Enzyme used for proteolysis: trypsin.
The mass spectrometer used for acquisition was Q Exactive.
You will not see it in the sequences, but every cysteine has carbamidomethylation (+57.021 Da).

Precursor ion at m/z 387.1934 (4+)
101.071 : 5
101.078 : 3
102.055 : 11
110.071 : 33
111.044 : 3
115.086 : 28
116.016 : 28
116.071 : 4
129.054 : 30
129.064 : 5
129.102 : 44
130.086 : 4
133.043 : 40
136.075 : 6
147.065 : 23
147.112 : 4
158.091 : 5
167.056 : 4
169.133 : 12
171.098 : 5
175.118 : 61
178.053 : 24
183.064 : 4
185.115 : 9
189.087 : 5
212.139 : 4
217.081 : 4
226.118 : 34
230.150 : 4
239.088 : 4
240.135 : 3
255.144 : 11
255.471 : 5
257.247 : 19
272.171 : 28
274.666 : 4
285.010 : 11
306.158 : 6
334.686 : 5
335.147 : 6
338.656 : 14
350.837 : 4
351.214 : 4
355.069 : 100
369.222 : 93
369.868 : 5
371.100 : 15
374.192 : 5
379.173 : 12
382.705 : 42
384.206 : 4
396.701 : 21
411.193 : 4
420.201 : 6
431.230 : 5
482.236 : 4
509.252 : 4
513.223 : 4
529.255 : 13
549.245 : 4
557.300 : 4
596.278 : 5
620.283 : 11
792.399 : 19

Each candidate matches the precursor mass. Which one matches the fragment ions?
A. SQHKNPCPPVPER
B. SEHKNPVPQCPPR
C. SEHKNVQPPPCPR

Answer: B, SEHKNPVPQCPPR. Matched b and y ions: 1 for A, 11 for B and 7 for C.

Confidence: 99%
Explained peaks:
mz,ion
369.222,y3
175.118,y1
133.043,C(cam) immonium
110.071,H immonium
272.171,y2
396.701,b7²⁺
792.399,b7
338.656,b6-NH3²⁺
529.255,y4
102.055,E immonium
255.144,y2-NH3
185.115,y3²⁺
158.091,y1-NH3
189.087,a2
596.278,b5
101.071,Q immonium
482.236,b4
217.081,b2
509.252,b9²⁺
351.214,y3-H2O